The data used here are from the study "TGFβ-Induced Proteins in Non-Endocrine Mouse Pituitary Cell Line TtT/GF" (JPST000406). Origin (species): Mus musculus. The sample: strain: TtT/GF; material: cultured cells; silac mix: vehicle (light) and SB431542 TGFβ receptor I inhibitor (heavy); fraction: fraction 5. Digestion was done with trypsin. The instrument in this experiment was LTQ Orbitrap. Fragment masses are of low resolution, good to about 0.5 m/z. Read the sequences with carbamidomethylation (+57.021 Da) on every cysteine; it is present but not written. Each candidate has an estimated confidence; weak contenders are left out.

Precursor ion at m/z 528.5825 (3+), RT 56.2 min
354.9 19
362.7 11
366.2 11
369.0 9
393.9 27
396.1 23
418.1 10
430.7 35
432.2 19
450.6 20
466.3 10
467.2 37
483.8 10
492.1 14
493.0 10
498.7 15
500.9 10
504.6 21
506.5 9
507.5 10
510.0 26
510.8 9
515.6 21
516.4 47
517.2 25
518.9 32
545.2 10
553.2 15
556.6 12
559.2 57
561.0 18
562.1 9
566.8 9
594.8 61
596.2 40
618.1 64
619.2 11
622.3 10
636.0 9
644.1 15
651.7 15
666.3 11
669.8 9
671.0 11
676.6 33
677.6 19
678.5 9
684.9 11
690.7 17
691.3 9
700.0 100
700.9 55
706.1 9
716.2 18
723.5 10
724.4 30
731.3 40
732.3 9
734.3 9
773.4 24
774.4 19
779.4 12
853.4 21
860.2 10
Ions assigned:
  467.2 y4
  596.2 y5
  362.7 y6++
  853.4 y7
  483.8 y8++
  618.1 b5
  731.3 b6
  366.2 b6++
  430.7 b7++
  559.2 b9++
  594.8 b10++
  651.7 b11++
  619.2 b5 isotope
  732.3 b6 isotope
Possible peptides:
1. HMMAFIEQEANEK[Label:13C(6)]: 99%
PTMs: a heavy SILAC label on K13 | Cleavages seen: 7 of 12 | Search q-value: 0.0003